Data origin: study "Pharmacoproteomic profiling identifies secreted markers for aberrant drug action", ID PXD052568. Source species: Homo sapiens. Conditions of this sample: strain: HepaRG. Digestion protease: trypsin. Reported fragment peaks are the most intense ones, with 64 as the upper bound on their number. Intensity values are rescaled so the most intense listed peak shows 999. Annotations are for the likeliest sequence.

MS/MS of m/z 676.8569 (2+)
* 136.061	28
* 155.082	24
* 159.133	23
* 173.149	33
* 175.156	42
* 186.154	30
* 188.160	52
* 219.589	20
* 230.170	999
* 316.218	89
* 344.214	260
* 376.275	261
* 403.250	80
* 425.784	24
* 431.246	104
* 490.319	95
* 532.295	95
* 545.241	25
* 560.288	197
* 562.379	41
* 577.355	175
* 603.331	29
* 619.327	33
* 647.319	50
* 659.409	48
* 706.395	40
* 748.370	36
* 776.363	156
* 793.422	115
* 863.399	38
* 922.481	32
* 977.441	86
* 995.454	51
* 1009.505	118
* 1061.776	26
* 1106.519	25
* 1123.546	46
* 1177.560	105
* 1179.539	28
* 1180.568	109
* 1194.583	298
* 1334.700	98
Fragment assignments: 376.275: y1 +K[TMT6plex], 490.319: y2 +N, 577.355: y3 +S, 706.395: y4 +E, 793.422: y5 +S, 922.481: y6 +E, 1009.505: y7 +S, 344.214: b1 +[TMT6plex]-N, 431.246: b2 +S, 560.288: b3 +E, 647.319: b4 +S, 776.363: b5 +E, 863.399: b6 +S, 977.441: b7 +N, 316.218: a1, 403.250: a2, 532.295: a3, 619.327: a4, 748.370: a5, 230.170: tag ion
Call: [TMT6plex]-NSESESNK[TMT6plex] (prob. 0.99)
PTMs: a TMT 6/10/11-plex tag on the N-terminus and a TMT 6/10/11-plex tag on K8
Formula: C49[13C]8H95N13[15N]2O22
Backbone bonds with an ion: 7 of 7
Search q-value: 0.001
From protein: Nuclear pore complex protein Nup50 (NUP50, Q9UKX7)
Protein positions: 207-214
Precursor neutral mass: 1351.699 Da